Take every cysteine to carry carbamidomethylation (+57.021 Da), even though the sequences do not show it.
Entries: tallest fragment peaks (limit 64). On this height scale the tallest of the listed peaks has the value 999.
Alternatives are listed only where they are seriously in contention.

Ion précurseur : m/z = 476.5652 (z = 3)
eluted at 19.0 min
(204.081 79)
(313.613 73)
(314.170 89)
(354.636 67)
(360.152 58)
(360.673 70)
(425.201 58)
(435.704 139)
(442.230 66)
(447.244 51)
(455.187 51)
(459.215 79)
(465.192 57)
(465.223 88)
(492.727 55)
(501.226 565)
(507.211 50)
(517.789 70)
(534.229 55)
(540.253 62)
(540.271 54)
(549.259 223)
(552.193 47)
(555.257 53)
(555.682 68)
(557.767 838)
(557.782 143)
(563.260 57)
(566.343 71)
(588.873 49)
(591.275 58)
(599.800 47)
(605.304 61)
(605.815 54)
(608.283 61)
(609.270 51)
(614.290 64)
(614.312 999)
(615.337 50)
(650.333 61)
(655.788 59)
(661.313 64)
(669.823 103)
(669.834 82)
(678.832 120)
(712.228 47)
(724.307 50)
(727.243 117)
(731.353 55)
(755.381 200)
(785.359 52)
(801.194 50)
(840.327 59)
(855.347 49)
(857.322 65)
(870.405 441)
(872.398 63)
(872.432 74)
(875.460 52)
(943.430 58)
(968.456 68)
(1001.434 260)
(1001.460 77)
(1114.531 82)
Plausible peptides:
- AEILMDNDNHKK	near certain
Calculated mass: 1426.6875 Da; Explained intensity: 56%; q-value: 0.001; From protein: Tetratricopeptide repeat protein (NEF87_004616, A0ABY6I0I9); Residues: 18-29; Organism: Candidatus Lokiarchaeum; Measured neutral mass: 1426.674 Da; Residues whose order the peaks leave open: N7-K12
Identified fragments: b3 at 314.170, y7++ at 435.704, y8++ at 501.226, y9-NH3++ at 549.259, y9++ at 557.767, y10-H2O++ at 605.304, y10++ at 614.312, y11-H2O++ at 669.823, y11++ at 678.832, y6 at 755.381, y7 at 870.405, y8 at 1001.434, y9 at 1114.531

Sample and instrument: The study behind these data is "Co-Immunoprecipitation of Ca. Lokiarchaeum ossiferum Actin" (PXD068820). Source species: Candidatus Lokiarchaeum ossiferum. Conditions of this sample: material: formaldehyde-crosslinked cell lysate; treatment: IgG beads (control); extract: immunoprecipitation, on-bead digest. The sample was digested using trypsin. The mass spectrometer used for acquisition was timsTOF HT.